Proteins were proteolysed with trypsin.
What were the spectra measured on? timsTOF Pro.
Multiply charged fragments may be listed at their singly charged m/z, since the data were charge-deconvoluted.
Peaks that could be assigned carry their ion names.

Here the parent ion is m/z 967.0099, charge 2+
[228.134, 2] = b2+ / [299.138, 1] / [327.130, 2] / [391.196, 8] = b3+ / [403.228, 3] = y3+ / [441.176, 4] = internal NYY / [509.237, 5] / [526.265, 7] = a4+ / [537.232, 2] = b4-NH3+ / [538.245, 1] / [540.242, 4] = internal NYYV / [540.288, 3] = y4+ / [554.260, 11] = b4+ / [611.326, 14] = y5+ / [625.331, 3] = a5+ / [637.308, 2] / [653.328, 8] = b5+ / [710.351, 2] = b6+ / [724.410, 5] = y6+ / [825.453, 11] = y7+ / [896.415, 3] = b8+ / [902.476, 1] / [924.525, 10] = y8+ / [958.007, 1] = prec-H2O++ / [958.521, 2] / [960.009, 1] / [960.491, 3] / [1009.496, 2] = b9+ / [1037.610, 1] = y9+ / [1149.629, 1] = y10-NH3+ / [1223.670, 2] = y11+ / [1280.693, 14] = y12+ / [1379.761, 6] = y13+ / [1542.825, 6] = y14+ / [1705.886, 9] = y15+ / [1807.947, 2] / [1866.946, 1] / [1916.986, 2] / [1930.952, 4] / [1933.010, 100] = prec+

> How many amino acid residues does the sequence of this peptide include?
Its length is 17 residues.

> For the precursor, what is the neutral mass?
By the relation M = (m/z − 1.00728) × 2, M is 1932.005 Da.

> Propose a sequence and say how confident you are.
LNYYVGGEIVTIAHLDR - 99%

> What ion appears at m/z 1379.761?
The identity of the m/z 1379.761 peak is y13+: the last 13 residues (VGGEIVTIAHLDR), charge 1+.

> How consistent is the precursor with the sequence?
From the calculated m/z, 967.0125, an error of -2.7 ppm follows.